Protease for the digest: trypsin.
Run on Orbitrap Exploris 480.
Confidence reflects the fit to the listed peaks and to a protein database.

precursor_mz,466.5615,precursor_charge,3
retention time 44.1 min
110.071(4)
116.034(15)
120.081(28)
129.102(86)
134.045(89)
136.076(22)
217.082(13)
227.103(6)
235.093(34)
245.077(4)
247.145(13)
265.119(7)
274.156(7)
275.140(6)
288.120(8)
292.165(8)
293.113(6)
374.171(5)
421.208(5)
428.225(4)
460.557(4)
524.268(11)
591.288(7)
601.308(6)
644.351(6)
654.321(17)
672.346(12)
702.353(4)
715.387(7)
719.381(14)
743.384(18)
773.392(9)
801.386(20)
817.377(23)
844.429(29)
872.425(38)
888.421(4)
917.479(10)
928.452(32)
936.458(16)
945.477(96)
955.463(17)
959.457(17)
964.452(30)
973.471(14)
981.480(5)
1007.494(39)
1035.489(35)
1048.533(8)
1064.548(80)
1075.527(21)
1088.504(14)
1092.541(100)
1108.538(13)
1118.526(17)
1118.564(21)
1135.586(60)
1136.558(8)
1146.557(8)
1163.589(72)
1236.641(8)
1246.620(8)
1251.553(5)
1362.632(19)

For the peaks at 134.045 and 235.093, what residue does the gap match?
The residue mass of threonine (T) is 101.048, which matches the gap of 101.048.

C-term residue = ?
D = aspartate.

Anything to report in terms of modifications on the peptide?
Negative.

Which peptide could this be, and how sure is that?
KYEAARPEFATD
Est. probability: 99%
Not ruled out: none

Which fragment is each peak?
116.034 → y1-H2O
120.081 → imm(F)
134.045 → y1
136.076 → imm(Y)
217.082 → y2-H2O
227.103 → PE internal
235.093 → y2
265.119 → YE-CO internal
274.156 → b2-H2O
275.140 → b2-NH3
288.120 → y3-H2O
292.165 → b2
293.113 → YE internal
374.171 → PEF internal
421.208 → b3
428.225 → EAAR internal
460.557 → parent-H2O³⁺
702.353 → b6-NH3
719.381 → b6
817.377 → y7-H2O
888.421 → y8-H2O
917.479 → a8
928.452 → b8-NH3
945.477 → b8
959.457 → y9-H2O
1064.548 → a9
1075.527 → b9-NH3
1088.504 → y10-H2O
1092.541 → b9
1135.586 → a10
1146.557 → b10-NH3
1163.589 → b10
1246.620 → b11-H2O
1251.553 → y11-H2O

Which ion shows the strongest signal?
The identity of the m/z 1092.541 peak is b9: the first 9 residues (KYEAARPEF), charge 1+.

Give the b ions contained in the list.
b2, b3, b6, b8, b9 and b10.

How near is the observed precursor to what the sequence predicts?
Calculated m/z: 466.5614; error: +0.3 ppm.

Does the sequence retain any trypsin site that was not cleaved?
1 found, after K1.